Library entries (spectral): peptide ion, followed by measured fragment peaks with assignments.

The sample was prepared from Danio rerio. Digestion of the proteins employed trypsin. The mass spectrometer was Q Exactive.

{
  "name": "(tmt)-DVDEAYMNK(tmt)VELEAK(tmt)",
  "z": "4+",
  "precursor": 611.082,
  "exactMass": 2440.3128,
  "ions": [[104.053, 8, "imm(M)"], [120.081, 7], [136.076, 73, "imm(Y)"], [173.151, 7], [230.170, 100, "tag ion"], [279.208, 6], [345.197, 19, "b1"], [356.071, 10], [376.276, 48, "y1"], [444.266, 8, "b2"], [447.314, 37, "y2"], [472.309, 8, "internal NK(tmt)"], [559.293, 58, "b3"], [576.354, 12, "y3"], [660.340, 9, "a4"], [688.333, 57, "b4"], [689.444, 8, "y4"], [731.377, 7, "a5"], [759.374, 59, "b5"], [800.432, 8], [818.479, 9, "y5"], [922.438, 22, "b6"], [1064.609, 7], [1097.070, 7]]
}
P(correct): 0.99